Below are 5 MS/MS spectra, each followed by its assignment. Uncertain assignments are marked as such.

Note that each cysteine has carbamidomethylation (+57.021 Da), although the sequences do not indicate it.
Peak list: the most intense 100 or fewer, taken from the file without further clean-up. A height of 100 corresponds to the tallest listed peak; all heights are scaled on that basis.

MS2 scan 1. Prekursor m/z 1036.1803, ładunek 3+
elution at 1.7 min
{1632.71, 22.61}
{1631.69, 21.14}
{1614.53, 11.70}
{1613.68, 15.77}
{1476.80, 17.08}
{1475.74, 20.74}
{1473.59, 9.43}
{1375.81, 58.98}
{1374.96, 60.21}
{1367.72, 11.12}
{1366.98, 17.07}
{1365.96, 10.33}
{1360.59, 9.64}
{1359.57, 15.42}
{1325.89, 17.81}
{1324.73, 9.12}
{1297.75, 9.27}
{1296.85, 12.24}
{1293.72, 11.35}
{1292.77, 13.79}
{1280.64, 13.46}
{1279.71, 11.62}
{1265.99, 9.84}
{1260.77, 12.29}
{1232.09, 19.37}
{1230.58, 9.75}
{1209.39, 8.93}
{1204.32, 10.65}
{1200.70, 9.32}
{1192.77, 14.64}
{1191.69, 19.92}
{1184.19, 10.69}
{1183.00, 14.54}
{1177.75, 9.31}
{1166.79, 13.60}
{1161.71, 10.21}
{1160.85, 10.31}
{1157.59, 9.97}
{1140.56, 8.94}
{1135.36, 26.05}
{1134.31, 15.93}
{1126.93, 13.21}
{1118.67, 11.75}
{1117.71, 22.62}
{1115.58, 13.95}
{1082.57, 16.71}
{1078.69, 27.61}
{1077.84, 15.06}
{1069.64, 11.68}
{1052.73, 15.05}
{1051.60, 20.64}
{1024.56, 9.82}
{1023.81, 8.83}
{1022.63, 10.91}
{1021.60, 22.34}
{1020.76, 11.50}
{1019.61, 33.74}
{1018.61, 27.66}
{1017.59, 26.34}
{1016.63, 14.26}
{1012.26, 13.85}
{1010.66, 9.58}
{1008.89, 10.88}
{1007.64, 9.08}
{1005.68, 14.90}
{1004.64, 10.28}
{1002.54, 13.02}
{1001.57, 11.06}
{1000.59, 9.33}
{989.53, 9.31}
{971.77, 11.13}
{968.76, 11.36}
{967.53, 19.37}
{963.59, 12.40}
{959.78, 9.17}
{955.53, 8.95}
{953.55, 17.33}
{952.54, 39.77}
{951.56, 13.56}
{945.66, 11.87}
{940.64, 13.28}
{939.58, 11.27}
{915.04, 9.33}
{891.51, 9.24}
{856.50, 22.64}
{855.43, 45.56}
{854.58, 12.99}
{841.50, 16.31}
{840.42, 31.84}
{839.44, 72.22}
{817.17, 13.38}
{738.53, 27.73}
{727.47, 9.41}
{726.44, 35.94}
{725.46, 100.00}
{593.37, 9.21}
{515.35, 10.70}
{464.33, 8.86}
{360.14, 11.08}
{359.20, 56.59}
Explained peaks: 359.20 y3 +PSR; 515.35 y5 +GV; 725.46 y7 +PL; 839.44 y8 +N; 952.54 y9 +L; 1051.60 y10 +V; 1279.71 y12 +DI; 738.53 y14(2+) +PV; 464.33 b4; 593.37 b5 +E; 855.43 b7 +DM[+15.9949]; 1115.58 b9 +PY; 1230.58 b10 +D; 1359.57 b11 +E; 1473.59 b12 +N; 1631.69 b14 +GT; 1296.85 b23(2+); 1374.96 b25(2+) +GV; 1613.68 b14-H2O; 1019.61 b18-H2O(2+); 360.14 y3 M+1; 726.44 y7 M+1; 840.42 y8 M+1; 856.50 b7 M+1; 953.55 y9 M+1; 1052.73 y10 M+1; 1360.59 b11 M+1; 1614.53 b14-H2O M+1; 1632.71 b14 M+1
Suggested sequence: [+26.0157]-INPIEDM[+15.9949]PYDENGTPVDIVLNPLGVPSR
Confidence: 85%
Not ruled out: other (confidence 15%)

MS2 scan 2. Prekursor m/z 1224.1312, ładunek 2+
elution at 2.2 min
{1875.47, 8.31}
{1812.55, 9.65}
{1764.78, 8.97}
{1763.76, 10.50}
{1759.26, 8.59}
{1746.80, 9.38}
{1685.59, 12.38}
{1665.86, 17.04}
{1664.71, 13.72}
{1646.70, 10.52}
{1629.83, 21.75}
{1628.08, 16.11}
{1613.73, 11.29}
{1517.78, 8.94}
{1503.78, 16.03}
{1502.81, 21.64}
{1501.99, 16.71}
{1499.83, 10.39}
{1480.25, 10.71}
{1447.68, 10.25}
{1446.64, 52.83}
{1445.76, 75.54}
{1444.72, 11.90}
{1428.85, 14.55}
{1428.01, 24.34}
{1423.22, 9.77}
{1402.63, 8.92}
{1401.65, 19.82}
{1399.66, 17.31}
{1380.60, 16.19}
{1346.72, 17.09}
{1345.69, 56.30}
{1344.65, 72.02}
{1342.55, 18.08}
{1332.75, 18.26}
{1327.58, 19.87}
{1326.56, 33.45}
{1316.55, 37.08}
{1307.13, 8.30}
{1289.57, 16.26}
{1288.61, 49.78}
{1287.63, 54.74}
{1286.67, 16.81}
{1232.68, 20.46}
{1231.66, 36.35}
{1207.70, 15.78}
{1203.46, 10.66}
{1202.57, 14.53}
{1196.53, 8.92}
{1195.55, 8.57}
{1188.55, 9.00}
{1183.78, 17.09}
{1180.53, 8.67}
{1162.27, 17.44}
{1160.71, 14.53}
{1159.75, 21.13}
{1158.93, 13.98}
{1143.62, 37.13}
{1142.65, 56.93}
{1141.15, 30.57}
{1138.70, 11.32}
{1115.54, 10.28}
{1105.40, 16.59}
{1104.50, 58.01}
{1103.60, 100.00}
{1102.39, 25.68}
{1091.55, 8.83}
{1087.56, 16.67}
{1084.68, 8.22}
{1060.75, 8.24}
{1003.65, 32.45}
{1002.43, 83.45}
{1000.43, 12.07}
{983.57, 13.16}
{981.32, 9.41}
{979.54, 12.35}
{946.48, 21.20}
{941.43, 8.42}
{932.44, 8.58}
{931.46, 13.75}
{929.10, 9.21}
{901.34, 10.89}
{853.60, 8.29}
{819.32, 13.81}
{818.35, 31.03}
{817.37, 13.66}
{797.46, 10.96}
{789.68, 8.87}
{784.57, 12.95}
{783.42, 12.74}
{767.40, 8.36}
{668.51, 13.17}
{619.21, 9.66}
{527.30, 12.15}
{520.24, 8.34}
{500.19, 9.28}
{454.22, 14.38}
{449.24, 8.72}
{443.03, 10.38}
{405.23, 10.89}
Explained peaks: 818.35 y7; 931.46 y8 +I; 1002.43 y9 +A; 1103.60 y10 +T; 1287.63 y12 +AL; 1664.71 y15 +YTI; 1763.76 y16 +V; 783.42 b8; 946.48 b9 +Y; 1231.66 b12 +TIA; 1344.65 b13 +L; 1445.76 b14 +T; 1629.83 b16 +AI; 1142.65 b11-H2O; 819.32 y7 M+1; 932.44 y8 M+1; 1104.50 y10 M+1; 1143.62 b11-H2O M+1; 1232.68 b12 M+1; 1288.61 y12 M+1; 1345.69 b13 M+1; 1446.64 b14 M+1; 1665.86 y15 M+1; 1764.78 y16 M+1
Suggested sequence: GALVDDIVYTIALTAIQ[+0.9840]ASQQQQ
Confidence: 30%
Not ruled out: GALVDDIVYTIALTAIQASQ[+0.9840]QQQ (confidence 20%); GALVDDIVYTIALTAIQASQQ[+0.9840]QQ (confidence 20%); GALVDDIVYTIALTAIQASQQQQ[+0.9840] (confidence 15%); other (confidence 15%)
Same sequence; the site is what is uncertain.

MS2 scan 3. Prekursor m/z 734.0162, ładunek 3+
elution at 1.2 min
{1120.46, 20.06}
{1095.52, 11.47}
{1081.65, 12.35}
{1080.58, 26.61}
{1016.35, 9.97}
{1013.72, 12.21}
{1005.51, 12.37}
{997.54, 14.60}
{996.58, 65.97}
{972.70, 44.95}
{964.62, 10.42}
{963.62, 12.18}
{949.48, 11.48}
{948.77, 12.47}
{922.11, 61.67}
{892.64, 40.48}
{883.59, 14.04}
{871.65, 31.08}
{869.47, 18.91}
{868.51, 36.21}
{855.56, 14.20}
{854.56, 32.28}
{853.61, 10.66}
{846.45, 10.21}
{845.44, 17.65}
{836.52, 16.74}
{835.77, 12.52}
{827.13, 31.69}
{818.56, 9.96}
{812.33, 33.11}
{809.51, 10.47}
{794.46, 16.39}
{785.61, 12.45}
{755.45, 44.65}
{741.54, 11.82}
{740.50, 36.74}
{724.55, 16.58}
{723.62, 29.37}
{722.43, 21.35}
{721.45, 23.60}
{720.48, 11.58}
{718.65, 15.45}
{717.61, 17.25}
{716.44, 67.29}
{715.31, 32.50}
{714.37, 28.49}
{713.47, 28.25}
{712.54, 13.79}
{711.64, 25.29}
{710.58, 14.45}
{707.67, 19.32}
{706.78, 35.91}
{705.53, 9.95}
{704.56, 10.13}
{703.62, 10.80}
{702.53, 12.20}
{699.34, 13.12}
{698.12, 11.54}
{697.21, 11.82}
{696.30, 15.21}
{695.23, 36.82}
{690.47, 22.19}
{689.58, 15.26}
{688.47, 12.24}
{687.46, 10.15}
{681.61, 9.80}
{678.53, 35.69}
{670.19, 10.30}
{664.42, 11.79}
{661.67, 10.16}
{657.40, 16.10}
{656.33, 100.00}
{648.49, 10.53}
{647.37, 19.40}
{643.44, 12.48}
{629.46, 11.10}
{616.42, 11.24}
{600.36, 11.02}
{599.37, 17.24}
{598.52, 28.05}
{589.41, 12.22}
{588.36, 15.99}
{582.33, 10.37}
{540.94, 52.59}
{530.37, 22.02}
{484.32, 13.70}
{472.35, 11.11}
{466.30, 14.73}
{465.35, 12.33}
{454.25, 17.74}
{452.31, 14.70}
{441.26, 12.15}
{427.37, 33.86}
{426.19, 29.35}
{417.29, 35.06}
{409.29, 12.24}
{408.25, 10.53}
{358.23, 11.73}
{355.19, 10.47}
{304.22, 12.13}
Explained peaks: 304.22 y2 +ER; 417.29 y3 +L; 530.37 y4 +I; 643.44 y5 +I; 740.50 y6 +P; 854.56 y7 +N; 1080.58 y9 +PE; 540.94 y9(2+); 598.52 y10(2+) +D; 678.53 y11(2+) +C; 785.61 y13(2+) +TL; 871.65 y15(2+) +GD; 922.11 y16(2+) +T; 972.70 y17(2+) +T; 358.23 b3 +[+42.0106]-DVT; 845.44 b8; 1005.51 b9 +C; 1120.46 b10 +D; 892.64 b16(2+); 441.26 b4-H2O; 714.37 b7-H2O; 827.13 b15-H2O(2+); 741.54 y6 M+1; 846.45 b8 M+1; 855.56 y7 M+1; 1081.65 y9 M+1
Suggested sequence: [+42.0106]-DVTTGDTLCDPENPIILER
Confidence: 80%
Not ruled out: other (confidence 20%)

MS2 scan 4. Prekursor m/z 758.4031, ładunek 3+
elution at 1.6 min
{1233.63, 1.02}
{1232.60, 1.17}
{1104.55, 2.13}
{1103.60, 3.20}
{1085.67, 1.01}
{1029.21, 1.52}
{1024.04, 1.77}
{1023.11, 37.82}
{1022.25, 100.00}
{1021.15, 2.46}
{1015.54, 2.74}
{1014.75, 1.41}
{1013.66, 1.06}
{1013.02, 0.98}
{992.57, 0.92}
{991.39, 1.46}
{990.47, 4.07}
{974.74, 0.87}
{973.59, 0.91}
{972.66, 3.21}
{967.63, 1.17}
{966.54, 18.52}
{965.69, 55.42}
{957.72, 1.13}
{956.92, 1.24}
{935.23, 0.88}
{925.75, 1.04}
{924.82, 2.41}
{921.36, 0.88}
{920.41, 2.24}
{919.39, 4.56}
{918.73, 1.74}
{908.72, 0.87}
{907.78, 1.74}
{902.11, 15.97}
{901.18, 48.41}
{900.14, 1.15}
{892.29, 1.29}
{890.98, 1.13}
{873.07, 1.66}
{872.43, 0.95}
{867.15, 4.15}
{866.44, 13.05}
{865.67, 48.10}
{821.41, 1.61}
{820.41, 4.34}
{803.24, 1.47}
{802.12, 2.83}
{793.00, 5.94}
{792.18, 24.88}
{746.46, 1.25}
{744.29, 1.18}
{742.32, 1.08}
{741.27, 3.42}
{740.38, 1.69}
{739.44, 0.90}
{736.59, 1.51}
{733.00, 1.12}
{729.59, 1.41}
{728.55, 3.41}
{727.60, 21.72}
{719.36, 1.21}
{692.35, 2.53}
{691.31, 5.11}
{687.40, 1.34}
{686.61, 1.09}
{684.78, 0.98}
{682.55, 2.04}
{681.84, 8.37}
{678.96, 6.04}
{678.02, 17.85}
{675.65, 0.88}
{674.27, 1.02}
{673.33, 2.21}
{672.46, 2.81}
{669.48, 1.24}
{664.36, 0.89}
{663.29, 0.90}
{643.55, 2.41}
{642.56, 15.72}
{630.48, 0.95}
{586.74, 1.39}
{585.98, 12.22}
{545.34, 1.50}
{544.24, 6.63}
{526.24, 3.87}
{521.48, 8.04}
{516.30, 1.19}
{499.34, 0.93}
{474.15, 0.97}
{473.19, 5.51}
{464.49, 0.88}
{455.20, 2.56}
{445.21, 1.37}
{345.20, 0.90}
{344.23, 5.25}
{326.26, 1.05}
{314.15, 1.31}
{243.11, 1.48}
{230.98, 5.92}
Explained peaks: 672.46 y6; 521.48 y9(2+) +NVR; 585.98 y10(2+) +E; 642.56 y11(2+) +L; 678.02 y12(2+) +A; 727.60 y13(2+) +V; 792.18 y14(2+) +E; 865.67 y15(2+) +F; 901.18 y16(2+) +A; 965.69 y17(2+) +E; 1022.25 y18(2+) +L; 681.84 y18(3+); 230.98 b2 +SE[+14.0157]; 344.23 b3 +L; 473.19 b4 +E; 544.24 b5 +A; 691.31 b6 +F; 820.41 b7 +E; 919.39 b8 +V; 990.47 b9 +A; 1103.60 b10 +L; 455.20 b4-H2O; 526.24 b5-H2O; 474.15 b4 M+1; 545.34 b5 M+1; 692.35 b6 M+1; 821.41 b7 M+1; 920.41 b8 M+1; 991.39 b9 M+1; 1104.55 b10 M+1
Suggested sequence: SE[+14.0157]LEAFEVALENVRPTVEVK
Confidence: 85%
Not ruled out: other (confidence 15%)

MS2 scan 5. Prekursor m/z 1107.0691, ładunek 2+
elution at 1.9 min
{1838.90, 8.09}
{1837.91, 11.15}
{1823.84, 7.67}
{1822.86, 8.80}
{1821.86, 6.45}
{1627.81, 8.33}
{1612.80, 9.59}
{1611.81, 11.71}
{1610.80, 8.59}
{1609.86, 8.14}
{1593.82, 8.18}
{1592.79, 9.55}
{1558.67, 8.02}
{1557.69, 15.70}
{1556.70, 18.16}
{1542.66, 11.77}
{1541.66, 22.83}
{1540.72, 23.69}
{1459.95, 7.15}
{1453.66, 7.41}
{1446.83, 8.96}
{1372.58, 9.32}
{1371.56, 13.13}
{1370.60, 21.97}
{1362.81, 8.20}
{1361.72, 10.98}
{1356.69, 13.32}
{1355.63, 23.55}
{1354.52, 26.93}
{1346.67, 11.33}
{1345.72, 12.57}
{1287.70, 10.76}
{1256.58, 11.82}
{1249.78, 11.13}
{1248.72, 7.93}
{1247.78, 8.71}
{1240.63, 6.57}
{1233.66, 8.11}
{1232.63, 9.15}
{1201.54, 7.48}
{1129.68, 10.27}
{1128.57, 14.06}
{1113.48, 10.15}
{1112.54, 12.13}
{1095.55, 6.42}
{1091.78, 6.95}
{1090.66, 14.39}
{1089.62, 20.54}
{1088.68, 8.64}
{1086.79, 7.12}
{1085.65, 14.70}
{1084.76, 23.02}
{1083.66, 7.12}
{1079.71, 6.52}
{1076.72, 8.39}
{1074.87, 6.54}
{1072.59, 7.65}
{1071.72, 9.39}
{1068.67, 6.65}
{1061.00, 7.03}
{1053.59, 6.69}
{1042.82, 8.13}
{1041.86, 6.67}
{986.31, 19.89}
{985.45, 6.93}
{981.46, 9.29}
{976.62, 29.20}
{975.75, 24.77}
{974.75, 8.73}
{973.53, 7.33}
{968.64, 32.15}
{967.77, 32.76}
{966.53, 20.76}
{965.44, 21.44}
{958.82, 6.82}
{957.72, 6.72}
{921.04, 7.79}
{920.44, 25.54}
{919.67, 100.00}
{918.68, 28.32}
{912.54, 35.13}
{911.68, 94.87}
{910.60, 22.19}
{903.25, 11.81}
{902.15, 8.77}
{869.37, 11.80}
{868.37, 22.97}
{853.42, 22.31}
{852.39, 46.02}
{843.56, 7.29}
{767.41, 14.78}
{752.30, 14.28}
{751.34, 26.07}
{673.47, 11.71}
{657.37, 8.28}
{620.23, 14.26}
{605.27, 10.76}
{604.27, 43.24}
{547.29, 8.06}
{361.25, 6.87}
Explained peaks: none made
Suggested sequence: not identified

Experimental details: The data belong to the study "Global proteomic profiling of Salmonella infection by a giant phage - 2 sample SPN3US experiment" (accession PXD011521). Digestion: trypsin. The mass spectrometer used for acquisition was LTQ Orbitrap Velos. Expect fragment mass errors of up to 0.5 m/z.